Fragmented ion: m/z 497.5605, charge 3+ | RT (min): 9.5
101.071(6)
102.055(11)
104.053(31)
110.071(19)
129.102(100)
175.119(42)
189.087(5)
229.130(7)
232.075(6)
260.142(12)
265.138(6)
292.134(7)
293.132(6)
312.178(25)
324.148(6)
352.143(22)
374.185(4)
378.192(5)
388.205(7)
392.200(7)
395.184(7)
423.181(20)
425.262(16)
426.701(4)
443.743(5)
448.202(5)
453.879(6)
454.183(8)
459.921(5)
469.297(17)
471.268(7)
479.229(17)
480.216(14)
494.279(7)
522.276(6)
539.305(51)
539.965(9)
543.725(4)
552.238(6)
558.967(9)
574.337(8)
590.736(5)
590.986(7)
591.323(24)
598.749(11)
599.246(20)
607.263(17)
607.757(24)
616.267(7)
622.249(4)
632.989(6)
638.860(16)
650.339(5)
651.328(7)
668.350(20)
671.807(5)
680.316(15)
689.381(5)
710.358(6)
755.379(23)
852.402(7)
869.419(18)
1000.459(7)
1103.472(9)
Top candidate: MKQCMNSENLHR, confident, 99%
Formula: C58H99N21O19S3; Monoisotopic mass: 1489.6588 Da; Precursor mass error: +0.6 ppm; Explained intensity: 51%; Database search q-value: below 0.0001; From protein: Metal-sensitive transcriptional repressor (Amuc_1838, B2UN44); Residues: 1-12; Measured neutral mass: 1489.660 Da; Residues whose order the peaks leave open: none
Annotation:
immonium Q 101.071
immonium E 102.055
immonium M 104.053
immonium H 110.071
y1 175.119
int. QC 232.075
b2 260.142
y2 312.178
y6++ 378.192
b3 388.205
y3 425.262
y7-NH3++ 426.701
y11+++ 453.879
y4-NH3 522.276
y4 539.305
y9-NH3++ 543.725
y9++ 552.238
y10-H2O++ 607.263
y10-NH3++ 607.757
y10++ 616.267
b5 622.249
y5-H2O 650.339
y5-NH3 651.328
y5 668.350
y11-NH3++ 671.807
y11++ 680.316
y6 755.379
y7-NH3 852.402
y7 869.419
y8 1000.459
y9 1103.472

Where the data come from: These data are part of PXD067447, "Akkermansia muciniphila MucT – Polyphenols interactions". Taxon: Akkermansia muciniphila ATCC BAA-835. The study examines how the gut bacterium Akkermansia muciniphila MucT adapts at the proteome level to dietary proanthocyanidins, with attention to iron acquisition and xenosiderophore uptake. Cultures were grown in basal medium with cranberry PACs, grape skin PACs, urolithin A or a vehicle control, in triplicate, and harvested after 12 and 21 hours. Experimental condition: strain: MucT (ATCC BAA-835); material: cells; medium: basal medium; treatment: vehicle control; time: 21 h. Protein cleavage by trypsin. Instrument: Orbitrap Exploris 480, HCD.